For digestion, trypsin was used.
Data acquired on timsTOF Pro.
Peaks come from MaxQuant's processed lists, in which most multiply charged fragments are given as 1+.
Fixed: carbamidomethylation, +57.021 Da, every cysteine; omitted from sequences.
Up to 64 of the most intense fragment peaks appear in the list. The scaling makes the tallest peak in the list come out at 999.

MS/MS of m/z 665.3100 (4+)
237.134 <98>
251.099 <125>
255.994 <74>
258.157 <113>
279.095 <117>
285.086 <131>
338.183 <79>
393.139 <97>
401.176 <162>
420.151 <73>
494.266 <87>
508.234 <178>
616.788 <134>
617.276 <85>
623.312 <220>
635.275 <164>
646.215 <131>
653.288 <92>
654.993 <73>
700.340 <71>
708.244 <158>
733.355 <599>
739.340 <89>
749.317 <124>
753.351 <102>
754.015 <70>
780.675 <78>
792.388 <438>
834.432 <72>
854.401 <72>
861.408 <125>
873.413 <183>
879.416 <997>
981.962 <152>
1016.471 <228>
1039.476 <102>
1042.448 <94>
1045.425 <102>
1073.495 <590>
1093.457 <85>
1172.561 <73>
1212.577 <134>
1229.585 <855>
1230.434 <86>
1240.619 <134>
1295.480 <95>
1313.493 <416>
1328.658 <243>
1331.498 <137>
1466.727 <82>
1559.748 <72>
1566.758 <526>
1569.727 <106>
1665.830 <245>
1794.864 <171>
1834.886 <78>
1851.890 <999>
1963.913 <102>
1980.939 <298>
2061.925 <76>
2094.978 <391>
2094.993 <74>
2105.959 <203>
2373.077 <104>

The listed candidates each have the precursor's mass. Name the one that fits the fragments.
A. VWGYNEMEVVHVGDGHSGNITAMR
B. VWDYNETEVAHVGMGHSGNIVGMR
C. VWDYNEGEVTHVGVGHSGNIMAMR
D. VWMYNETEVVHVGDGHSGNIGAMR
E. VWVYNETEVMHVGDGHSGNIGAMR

(C)

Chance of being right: 0.99
Fragment ions:
508.234	y4
792.388	y7
879.416	y8
1016.471	y9
1073.495	y10
1172.561	y11
1229.585	y12
1328.658	y13
733.355	y14²⁺
1566.758	y15
1665.830	y16
1794.864	y17
1851.890	y18
1980.939	y19
2094.978	y20
753.351	y21³⁺
2373.077	y22
401.176	b3
861.408	y8-H2O
1834.886	y18-NH3
1963.913	y19-NH3
981.962	y19-H2O²⁺
1039.476	y20-NH3²⁺
258.157	a2
237.134	internal-HV
279.095	internal-DY
338.183	internal-VTH
393.139	internal-DYN